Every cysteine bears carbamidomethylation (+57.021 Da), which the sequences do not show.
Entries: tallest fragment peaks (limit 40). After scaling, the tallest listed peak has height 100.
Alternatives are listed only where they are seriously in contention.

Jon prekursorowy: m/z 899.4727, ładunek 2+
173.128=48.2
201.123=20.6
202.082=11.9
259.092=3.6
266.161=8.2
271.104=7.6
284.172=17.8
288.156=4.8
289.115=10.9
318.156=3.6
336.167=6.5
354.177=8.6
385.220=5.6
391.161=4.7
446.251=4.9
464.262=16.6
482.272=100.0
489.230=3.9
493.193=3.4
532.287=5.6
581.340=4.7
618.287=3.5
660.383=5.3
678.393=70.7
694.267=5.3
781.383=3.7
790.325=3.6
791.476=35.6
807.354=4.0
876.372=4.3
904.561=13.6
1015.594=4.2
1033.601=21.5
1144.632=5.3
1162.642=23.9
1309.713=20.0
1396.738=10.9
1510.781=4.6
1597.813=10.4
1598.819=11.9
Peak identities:
- y2 +HK, 284.17
- y3 +T, 385.22
- y4 +P, 482.27
- y5 +V, 581.34
- y6 +P, 678.39
- y7 +L, 791.48
- y8 +I, 904.56
- y9 +E, 1033.60
- y10 +E, 1162.64
- y11 +F, 1309.71
- y12 +S, 1396.74
- y13 +N, 1510.78
- y14 +S, 1597.81
- b2 +TV, 201.12
- b3 +S, 288.16
- b5 +NS, 489.23
- y2-H2O, 266.16
- y4-H2O, 464.26
- y6-H2O, 660.38
- y9-H2O, 1015.59
- y10-H2O, 1144.63
- b6-H2O, 618.29
- b8-H2O, 876.37
- a2, 173.13
- internal-SN, 202.08
- internal-EE, 259.09
- internal-SNS-H2O, 271.10
- internal-SNS, 289.12
- internal-PTH-H2O, 318.16
- internal-PTH, 336.17
- internal-SFEE, 493.19
- internal-PVPTH, 532.29
- y14 isotope, 1598.82
Leading candidate: TVSNSFEEILPVPTHK (very strong, 99%)
Molecular formula: C81H128N20O26
Backbone bonds with an ion: 13 of 15
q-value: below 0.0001
Protein match: Acetate kinase (ackA, A5FE24)
Protein's organism: Flavobacterium johnsoniae
Order not shown by the fragments: T1-V2, H15-K16

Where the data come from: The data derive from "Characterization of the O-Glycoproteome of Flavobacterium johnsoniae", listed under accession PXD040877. Sample species: Flavobacterium johnsoniae UW101. Sample details: strain: UW101; extract: SDS-PAGE gel bands, trypsin digest. Proteolysis: trypsin. For these measurements the instrument was Orbitrap Fusion Lumos.